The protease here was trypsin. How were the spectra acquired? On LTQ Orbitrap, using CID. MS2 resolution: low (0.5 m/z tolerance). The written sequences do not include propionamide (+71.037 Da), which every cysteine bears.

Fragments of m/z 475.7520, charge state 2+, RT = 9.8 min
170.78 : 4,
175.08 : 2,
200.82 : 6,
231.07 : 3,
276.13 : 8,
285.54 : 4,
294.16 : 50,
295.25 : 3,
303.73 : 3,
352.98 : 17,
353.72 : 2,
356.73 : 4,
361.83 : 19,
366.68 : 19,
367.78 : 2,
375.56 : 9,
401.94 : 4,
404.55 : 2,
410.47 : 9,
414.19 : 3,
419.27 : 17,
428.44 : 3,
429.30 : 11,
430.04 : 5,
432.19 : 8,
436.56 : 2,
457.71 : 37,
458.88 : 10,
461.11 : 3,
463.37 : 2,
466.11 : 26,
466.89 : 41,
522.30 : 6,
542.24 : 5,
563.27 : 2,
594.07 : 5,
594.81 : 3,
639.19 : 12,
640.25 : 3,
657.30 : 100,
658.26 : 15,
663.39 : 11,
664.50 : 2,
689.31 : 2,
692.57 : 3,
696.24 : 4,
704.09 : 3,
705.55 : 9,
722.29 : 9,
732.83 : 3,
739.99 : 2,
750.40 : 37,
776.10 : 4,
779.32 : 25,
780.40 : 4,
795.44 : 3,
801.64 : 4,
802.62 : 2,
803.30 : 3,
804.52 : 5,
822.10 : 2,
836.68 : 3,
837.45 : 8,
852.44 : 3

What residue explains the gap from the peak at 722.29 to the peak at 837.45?
With a residue mass of 115.03, aspartate (D) matches the gap of 115.16.

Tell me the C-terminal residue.
The residue is lysine (K).

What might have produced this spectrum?
IDQGKDFK
Est. probability: 0.99
Other candidates: none found

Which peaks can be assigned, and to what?
657.30	b6
294.16	y2
466.89	prec-H2O++
361.83	y6++
419.27	y7++
658.26	b6 isotope
639.19	b6-H2O
722.29	y6
837.45	y7
276.13	y2-H2O
804.52	b7
542.24	b5
414.19	b4

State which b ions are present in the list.
b4, b5, b6 and b7.

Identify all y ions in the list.
y2, y6 and y7.